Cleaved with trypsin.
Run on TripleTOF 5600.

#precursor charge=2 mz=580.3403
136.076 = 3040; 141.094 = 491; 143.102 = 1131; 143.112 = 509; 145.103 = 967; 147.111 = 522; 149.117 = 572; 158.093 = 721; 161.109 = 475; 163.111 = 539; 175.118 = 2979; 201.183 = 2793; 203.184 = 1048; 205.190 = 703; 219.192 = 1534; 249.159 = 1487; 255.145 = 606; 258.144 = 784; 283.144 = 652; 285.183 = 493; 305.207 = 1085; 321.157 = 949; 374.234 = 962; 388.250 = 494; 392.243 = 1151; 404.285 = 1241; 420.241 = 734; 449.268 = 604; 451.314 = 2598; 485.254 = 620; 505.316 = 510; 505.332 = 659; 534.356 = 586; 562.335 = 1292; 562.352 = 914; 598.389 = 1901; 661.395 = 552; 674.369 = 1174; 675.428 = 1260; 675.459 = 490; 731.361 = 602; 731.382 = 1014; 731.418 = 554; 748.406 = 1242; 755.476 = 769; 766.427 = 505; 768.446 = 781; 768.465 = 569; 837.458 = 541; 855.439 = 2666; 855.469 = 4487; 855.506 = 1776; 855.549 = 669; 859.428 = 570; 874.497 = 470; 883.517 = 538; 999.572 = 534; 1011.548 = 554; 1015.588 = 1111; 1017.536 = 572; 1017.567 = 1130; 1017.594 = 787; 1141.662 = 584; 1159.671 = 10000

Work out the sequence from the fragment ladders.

The 2+ precursor at m/z 580.3403 corresponds to a neutral mass of 1158.666 Da.

y ladder, read from the C-terminal end, beginning with water plus a proton (19.018):
y1 175.118: +156.100 = R
y3 485.254: +310.136 = a gap that fits F + Y (order open)
y(n) 768.446: +283.192 = unidentified residues
From the last y ion to the whole peptide (MH+): 391.23 = S with the terminal +304.21

The b ladder begins at 1.007 (a proton) and is read from the N-terminus:
b1 392.243: +391.236 = S with the terminal +304.21
b2 449.268: +57.025 = G
b3 562.352: +113.084 = L/I
b4 675.428: +113.076 = L/I
From the last b ion up to MH+ less water: 466.23 = unidentified residues

Putting the steps together: [iTRAQ8plex]-SGLL<310.136>R. This is not a full sequence. Leu and Ile weigh the same, so both are written L.

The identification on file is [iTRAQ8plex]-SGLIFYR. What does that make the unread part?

310.136 = FY (calculated 310.132)
Calculated mass 1158.670 Da; observed 1158.666 Da.

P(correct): 0.95
Peak labels: 175.118 = y1, 485.254 = y3, 768.446 = y6, 392.243 = b1, 449.268 = b2, 562.352 = b3, 675.428 = b4, 158.093 = y1-NH3, 321.157 = y2-NH3, 534.356 = a3, 136.076 = immonium Y